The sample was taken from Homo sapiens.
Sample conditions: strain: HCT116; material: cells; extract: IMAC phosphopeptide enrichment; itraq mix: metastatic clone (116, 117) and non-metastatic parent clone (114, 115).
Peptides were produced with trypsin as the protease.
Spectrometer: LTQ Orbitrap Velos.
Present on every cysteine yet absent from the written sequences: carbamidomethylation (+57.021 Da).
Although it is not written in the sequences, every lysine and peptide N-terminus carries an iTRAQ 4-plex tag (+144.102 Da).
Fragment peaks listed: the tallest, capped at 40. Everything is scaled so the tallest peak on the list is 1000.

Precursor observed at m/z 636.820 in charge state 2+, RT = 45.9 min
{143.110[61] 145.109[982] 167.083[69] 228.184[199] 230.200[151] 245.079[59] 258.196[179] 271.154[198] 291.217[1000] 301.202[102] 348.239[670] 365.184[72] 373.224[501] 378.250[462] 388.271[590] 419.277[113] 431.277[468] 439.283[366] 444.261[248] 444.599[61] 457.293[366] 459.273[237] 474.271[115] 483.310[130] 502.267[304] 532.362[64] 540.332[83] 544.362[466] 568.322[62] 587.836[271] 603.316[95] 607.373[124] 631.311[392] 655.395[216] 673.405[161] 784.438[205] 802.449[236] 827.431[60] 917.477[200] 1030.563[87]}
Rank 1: IDEELT[Phospho]GK
Confidence: very strong
PTMs: phosphorylation on T6
Molecular formula: C46[13C]6H90N11[15N]2O21P
Theoretical neutral mass: 1271.6254 Da
Intensity explained: 61%
Neutral mass: 1271.625 Da
Order not shown by the fragments: L5-T6
What each peak is: y1 at 291.22; y2 at 348.24; b1 at 258.20; b2 at 373.22; b3 at 502.27; b4 at 631.31; y3-H3PO4 at 431.28; y4-H3PO4 at 544.36; y5-H3PO4 at 673.41; y6-H3PO4 at 802.45; y7-H3PO4 at 917.48; b6-H3PO4 at 827.43; a1 at 230.20; a3 at 474.27; a4 at 603.32; parent-H3PO4^2+ at 587.84; DE internal at 245.08; tag ion at 145.11